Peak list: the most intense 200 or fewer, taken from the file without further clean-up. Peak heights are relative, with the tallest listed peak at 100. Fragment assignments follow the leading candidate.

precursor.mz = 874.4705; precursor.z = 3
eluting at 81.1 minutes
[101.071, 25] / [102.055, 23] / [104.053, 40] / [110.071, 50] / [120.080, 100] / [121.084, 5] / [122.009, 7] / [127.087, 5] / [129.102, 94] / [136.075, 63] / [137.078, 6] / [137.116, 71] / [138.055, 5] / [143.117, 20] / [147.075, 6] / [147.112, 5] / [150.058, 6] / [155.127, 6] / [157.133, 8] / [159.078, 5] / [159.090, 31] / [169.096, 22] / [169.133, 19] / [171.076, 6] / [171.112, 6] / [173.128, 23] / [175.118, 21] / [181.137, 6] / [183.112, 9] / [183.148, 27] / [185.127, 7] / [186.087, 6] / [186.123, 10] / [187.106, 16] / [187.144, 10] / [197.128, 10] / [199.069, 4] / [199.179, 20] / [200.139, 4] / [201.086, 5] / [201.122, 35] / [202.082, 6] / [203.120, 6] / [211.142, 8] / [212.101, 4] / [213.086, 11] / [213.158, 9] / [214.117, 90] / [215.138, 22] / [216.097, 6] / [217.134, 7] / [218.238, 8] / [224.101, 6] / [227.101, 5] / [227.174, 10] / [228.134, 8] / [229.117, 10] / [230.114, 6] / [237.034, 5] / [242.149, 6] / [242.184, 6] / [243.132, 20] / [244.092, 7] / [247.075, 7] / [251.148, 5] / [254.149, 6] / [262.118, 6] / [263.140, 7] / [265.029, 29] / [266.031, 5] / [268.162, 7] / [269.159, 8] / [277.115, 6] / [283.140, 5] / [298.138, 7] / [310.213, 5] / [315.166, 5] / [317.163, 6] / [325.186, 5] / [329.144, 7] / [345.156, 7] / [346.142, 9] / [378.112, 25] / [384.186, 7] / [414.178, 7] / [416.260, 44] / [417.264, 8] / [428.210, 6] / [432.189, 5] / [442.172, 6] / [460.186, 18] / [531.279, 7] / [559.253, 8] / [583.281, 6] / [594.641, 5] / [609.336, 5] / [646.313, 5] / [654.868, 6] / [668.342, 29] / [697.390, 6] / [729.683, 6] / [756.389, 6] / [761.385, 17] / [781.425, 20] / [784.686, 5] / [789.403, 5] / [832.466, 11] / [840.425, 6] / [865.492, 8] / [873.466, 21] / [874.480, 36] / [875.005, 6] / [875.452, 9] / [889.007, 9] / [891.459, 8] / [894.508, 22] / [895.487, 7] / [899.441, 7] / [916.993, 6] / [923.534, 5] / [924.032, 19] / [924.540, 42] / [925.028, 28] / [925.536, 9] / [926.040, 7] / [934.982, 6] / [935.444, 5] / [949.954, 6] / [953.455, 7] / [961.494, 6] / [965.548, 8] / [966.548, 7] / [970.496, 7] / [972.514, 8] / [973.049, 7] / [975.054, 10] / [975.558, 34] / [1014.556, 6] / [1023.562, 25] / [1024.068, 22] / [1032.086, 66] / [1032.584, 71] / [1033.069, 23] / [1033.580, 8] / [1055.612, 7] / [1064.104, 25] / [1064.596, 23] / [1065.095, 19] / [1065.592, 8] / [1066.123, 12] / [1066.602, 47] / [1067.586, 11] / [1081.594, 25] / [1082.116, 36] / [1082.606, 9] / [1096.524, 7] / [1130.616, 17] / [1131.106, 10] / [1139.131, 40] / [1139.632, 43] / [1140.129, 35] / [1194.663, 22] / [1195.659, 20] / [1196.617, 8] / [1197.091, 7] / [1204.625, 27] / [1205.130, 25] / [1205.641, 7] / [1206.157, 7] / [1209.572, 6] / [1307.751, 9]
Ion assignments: 175.118 (y1 +R) | 416.260 (y4 +GLA) | 531.279 (y5 +D) | 668.342 (y6 +H) | 781.425 (y7 +I) | 894.508 (y8 +L) | 965.548 (y9 +A) | 1066.602 (y10 +T) | 1307.751 (y12 +LK) | 832.466 (y15++ +QEV) | 889.007 (y16++ +L) | 924.540 (y17++ +A) | 975.054 (y18++ +T) | 1032.086 (y19++ +N) | 1081.594 (y20++ +V) | 1139.131 (y21++ +D) | 1204.625 (y22++ +M) | 214.117 (b3 +GGV) | 345.156 (b4 +M) | 460.186 (b5 +D) | 559.253 (b6 +V) | 1023.562 (y19-NH3++) | 1130.616 (y21-NH3++) | 442.172 (b5-H2O) | 186.123 (a3) | 317.163 (a4) | 432.189 (a5) | 242.149 (int GLA) | 315.166 (int VNT) | 329.144 (int DVN) | 346.142 (int VMD) | 101.071 (imm. Q) | 102.055 (imm. E) | 104.053 (imm. M) | 110.071 (imm. H) | 417.264 (y4 M+1) | 966.548 (y9 M+1) | 1024.068 (y19-NH3++ M+1) | 1032.584 (y19++ M+1) | 1139.632 (y21++ M+1) | 1140.129 (y21++ M+2) | 1205.130 (y22++ M+1) | 1205.641 (y22++ M+2)
Peptide matches: {"GGVMDVNTALQEVLKTALIHDGLAR": "99%"}
Mods: none
Formula: C113H193N33O36S
Calculated monoisotopic mass: 2620.4007 Da
Matched intensity: 39%
Cleavages seen: 17 of 24
Protein match: Small ribosomal subunit protein eS12 (RPS12, P25398)
Position in protein: 9-33
Species: Homo sapiens
Measured neutral mass: 2620.390 Da

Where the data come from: The sample under study is from Homo sapiens. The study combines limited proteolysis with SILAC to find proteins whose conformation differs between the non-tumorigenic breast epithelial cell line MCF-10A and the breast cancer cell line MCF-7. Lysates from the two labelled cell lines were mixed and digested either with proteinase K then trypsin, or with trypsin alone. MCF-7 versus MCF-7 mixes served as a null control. Conditions of this sample: material: cell lysate; method: SILAC, Q Exactive; silac pair: MCF-10A vs MCF-7. Peptides were fragmented with HCD.